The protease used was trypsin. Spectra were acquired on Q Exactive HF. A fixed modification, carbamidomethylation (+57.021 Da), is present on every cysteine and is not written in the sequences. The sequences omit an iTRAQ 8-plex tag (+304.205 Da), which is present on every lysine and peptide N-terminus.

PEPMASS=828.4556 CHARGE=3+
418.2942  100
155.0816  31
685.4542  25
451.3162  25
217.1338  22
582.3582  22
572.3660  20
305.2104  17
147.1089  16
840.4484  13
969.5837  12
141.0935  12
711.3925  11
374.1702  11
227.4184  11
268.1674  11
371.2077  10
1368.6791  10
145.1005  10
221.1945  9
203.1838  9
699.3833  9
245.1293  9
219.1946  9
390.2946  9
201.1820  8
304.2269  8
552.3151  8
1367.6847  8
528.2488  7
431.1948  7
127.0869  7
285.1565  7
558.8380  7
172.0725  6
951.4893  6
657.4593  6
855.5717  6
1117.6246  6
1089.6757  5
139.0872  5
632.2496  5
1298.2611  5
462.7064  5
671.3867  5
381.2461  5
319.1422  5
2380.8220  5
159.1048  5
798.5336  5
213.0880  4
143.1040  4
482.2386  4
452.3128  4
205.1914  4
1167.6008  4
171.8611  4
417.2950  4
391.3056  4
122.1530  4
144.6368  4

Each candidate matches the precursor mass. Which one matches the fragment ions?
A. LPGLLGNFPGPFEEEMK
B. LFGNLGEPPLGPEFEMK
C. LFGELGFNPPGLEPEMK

Option A, LPGLLGNFPGPFEEEMK. Counting the matched b and y ions gives 10 for A, 4 for B and 4 for C.

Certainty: 99%
Assigned peaks: {"268.1674": "int(PGL)", "285.1565": "int(LGN)", "305.2104": "intact tag", "374.1702": "int(PFE)", "381.2461": "int(PGLL)", "390.2946": "a1", "418.2942": "b1", "431.1948": "int(GPFE)", "451.3162": "y1", "552.3151": "int(PGLLGN)", "572.3660": "b3", "582.3582": "y2", "657.4593": "a4", "685.4542": "b4", "711.3925": "y3", "798.5336": "b5", "840.4484": "y4", "855.5717": "b6", "951.4893": "y5-H2O", "1367.6847": "y9", "1368.6791": "y9 iso1"}